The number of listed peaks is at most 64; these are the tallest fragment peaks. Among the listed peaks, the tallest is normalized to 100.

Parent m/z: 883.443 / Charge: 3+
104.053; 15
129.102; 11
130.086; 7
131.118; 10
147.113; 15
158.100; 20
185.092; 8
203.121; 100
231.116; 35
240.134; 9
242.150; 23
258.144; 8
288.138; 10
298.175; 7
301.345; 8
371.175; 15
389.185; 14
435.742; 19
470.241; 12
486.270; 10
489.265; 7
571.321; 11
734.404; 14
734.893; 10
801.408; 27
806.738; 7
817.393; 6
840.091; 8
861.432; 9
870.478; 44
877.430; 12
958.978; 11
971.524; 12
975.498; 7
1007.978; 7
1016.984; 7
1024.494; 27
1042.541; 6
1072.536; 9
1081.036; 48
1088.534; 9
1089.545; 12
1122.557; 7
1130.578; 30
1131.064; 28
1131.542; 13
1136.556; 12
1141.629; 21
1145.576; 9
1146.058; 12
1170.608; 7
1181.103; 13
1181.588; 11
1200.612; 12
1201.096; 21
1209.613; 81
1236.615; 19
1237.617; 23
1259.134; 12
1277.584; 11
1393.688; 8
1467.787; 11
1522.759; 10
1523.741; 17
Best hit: MVGTVIMMRMNQDGLTPQQRVDK (0.99)
Mods: none
Share of listed intensity explained: 62%
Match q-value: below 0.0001
Protein's organism: Mus musculus
Measured neutral mass: 2647.307 Da
Order taken from the database: M8-D13, G14-L15, P17-D22
Fragment matches:
104.053; 15 (Imm-M)
129.102; 11 (y1-H2O)
130.086; 7 (y1-NH3)
131.118; 10 (n/a)
147.113; 15 (y1)
158.100; 20 (n/a)
185.092; 8 (n/a)
203.121; 100 (a2)
231.116; 35 (b2)
240.134; 9 (internal VGT-H2O)
242.150; 23 (n/a)
258.144; 8 (internal VGT)
288.138; 10 (b3)
298.175; 7 (n/a)
301.345; 8 (n/a)
371.175; 15 (b4-H2O)
389.185; 14 (b4)
435.742; 19 (y7++)
470.241; 12 (b5-H2O)
486.270; 10 (y8++)
489.265; 7 (n/a)
571.321; 11 (y10++)
734.404; 14 (n/a)
734.893; 10 (n/a)
801.408; 27 (n/a)
806.738; 7 (y21+++)
817.393; 6 (n/a)
840.091; 8 (n/a)
861.432; 9 (n/a)
870.478; 44 (y7)
877.430; 12 (prec-H2O+++)
958.978; 11 (y16++)
971.524; 12 (y8)
975.498; 7 (n/a)
1007.978; 7 (n/a)
1016.984; 7 (n/a)
1024.494; 27 (y17++)
1042.541; 6 (n/a)
1072.536; 9 (y18-NH3++)
1081.036; 48 (y18++)
1088.534; 9 (n/a)
1089.545; 12 (n/a)
1122.557; 7 (n/a)
1130.578; 30 (y19++)
1131.064; 28 (n/a)
1131.542; 13 (n/a)
1136.556; 12 (n/a)
1141.629; 21 (y10)
1145.576; 9 (n/a)
1146.058; 12 (n/a)
1170.608; 7 (n/a)
1181.103; 13 (y20++)
1181.588; 11 (n/a)
1200.612; 12 (y21-H2O++)
1201.096; 21 (y21-NH3++)
1209.613; 81 (y21++)
1236.615; 19 (n/a)
1237.617; 23 (n/a)
1259.134; 12 (y22++)
1277.584; 11 (n/a)
1393.688; 8 (n/a)
1467.787; 11 (n/a)
1522.759; 10 (n/a)
1523.741; 17 (n/a)

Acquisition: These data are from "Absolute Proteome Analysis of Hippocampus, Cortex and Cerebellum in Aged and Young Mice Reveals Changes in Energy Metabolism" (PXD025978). Organism: Mus musculus. Experimental condition: strain: C57BL/10J; extract: SDS lysate, MED FASP LysC and trypsin digest. The protease used was trypsin. Setup: Q Exactive HF, HCD.